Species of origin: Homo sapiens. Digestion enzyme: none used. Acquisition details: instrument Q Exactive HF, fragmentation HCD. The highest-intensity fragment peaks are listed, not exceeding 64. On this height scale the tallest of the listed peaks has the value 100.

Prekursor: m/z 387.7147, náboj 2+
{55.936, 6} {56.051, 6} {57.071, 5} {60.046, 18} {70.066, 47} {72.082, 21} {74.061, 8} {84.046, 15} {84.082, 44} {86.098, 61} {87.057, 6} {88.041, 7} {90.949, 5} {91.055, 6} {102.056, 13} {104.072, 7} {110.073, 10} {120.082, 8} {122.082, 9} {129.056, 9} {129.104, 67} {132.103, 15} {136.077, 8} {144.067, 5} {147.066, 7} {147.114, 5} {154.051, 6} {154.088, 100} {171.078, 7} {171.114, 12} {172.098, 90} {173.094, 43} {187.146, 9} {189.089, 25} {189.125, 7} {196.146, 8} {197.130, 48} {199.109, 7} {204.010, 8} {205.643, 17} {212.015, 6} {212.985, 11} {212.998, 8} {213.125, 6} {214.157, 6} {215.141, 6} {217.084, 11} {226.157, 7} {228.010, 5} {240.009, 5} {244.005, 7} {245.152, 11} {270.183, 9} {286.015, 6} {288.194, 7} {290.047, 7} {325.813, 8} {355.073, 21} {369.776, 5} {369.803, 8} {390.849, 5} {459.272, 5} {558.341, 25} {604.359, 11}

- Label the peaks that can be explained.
  132.103 is y1 +L, 189.125 is y2 +G, 459.272 is y5 +RGG, 558.341 is y6 +V, 217.084 is b2 +SE, 171.114 is y2-H2O, 60.046 is a1, 189.089 is a2, 72.082 is imm V, 84.046 is imm E-H2O, 86.098 is imm L/I, 102.056 is imm E

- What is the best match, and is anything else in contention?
  SEVRGGGL, 0.98

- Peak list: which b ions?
  b2.

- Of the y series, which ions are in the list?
  y1, y2, y5 and y6.

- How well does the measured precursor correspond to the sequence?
  Theory gives m/z 387.7089; the error is then +15.1 ppm.

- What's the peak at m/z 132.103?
  The identity of the m/z 132.103 peak is y1: the last residue (L), charge 1+.